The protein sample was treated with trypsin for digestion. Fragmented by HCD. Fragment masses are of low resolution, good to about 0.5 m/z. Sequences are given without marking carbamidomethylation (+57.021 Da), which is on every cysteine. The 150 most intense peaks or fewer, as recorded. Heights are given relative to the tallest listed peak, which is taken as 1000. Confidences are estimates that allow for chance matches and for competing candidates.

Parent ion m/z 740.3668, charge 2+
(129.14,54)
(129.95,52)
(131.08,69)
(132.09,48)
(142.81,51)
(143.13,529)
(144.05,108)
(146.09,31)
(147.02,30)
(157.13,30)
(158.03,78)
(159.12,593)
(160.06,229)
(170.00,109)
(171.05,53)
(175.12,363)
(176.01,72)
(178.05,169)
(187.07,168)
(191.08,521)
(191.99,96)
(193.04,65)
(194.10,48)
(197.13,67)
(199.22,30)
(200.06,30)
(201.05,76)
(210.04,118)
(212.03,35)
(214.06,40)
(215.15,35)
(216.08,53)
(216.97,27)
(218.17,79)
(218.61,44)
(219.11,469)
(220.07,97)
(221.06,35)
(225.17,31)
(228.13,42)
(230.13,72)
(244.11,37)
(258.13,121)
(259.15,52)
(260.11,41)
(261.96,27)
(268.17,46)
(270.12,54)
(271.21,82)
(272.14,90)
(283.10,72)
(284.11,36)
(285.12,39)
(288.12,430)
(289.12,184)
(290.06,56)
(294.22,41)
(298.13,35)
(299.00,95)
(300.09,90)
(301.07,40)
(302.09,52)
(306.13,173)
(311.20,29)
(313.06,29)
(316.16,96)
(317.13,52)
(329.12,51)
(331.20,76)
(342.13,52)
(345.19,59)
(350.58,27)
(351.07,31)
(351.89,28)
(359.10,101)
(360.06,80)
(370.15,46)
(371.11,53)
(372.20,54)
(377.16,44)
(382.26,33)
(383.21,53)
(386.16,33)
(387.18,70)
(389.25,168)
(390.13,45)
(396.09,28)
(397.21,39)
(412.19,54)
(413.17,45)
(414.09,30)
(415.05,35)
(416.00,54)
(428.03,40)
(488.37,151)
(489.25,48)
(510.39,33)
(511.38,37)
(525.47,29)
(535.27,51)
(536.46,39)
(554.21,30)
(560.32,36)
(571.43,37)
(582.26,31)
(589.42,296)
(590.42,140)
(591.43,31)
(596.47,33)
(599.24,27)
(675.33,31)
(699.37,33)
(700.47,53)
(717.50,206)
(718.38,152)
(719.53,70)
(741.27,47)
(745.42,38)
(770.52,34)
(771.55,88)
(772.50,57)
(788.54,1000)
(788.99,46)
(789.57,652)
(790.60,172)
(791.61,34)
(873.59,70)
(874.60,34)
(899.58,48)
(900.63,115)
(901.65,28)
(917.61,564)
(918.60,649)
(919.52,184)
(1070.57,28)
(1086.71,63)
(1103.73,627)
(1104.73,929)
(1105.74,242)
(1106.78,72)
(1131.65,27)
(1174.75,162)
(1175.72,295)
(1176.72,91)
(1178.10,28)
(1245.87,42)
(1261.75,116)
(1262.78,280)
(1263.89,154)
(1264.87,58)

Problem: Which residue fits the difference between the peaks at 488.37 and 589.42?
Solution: The residue mass of threonine (T) is 101.05, which matches the gap of 101.05.

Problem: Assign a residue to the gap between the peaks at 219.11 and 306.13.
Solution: The gap equals 87.02 and corresponds to serine (S), which has a residue mass of 87.03.

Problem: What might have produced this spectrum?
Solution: SMSAWEAQTVTLR
Certainty: 99%

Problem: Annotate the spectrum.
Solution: 157.13: y1-H2O+, 159.12: imm. W, 175.12: y1+, 191.08: a2+, 201.05: b2-H2O+, 219.11: b2+, 271.21: y2-NH3+, 288.12: b3-H2O+ or y2+, 306.13: b3+, 359.10: b4-H2O+, 377.16: b4+, 389.25: y3+, 390.13: y3+ isotope, 488.37: y4+, 489.25: y4+ isotope, 535.27: a5+, 571.43: y5-H2O+, 589.42: y5+, 590.42: y5+ isotope, 700.47: y6-NH3+, 717.50: y6+, 745.42: b7-H2O+, 770.52: y7-H2O+, 771.55: y7-NH3+, 772.50: y7-NH3+ isotope, 788.54: y7+, 899.58: y8-H2O+, 917.61: y8+, 1103.73: y9+, 1174.75: y10+, 1261.75: y11+